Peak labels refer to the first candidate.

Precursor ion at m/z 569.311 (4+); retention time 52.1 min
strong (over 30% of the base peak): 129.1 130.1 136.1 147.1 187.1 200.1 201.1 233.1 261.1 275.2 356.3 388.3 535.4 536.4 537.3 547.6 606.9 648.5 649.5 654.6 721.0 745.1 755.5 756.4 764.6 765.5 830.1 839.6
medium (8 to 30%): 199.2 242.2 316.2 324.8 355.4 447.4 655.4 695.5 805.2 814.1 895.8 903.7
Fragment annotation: 147.1 [y1], 275.2 [y2], 388.3 [y3], 535.4 [y4], 648.5 [y5], 324.8 [y5(2+)], 200.1 [b2], 606.9 [b10(2+)], 721.0 [b12(2+)], 764.6 [b13(2+)], 814.1 [b14(2+)], 129.1 [y1-H2O], 805.2 [b14-H2O(2+)], 536.4 [y4 M+1], 649.5 [y5 M+1]
First choice: AQIHQFREDSLDSVLFLKK
Est. probability: 99%
Other contenders: nothing close
Elemental formula: C103H164N28O30
Theoretical neutral mass: 2273.2168 Da
Intensity explained: 50%
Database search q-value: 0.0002
Measured neutral mass: 2273.215 Da
Order taken from the database: A1-Q2, I3-S10, L11-D12

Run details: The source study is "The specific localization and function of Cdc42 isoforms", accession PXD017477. In terms of species, the sample is from Homo sapiens. The study asks whether the two splice isoforms of CDC42, the ubiquitous (CDC42u) and the brain isoform (CDC42b), bind different partners. GFP-tagged constitutively active forms of each isoform, and a GFP-only control, were expressed in HEK cells and pulled down with GFP-Trap beads. Co-precipitated proteins were identified by LC-MS/MS with 4 replicates per condition. GFP-Trap pull-down from transfected HEK cell lysates, on-bead trypsin/LysC digestion, C18 StageTip desalting; nanoLC C18 50 cm, 100 min gradient, Orbitrap Fusion with HCD and ion-trap MS/MS; Sequest HT/Proteome Discoverer search results (.msf). Proteins were proteolysed with trypsin. The mass spectrometer used was Orbitrap Fusion, with HCD as the fragmentation method. Low-resolution MS/MS; allow 0.5 m/z on fragment masses.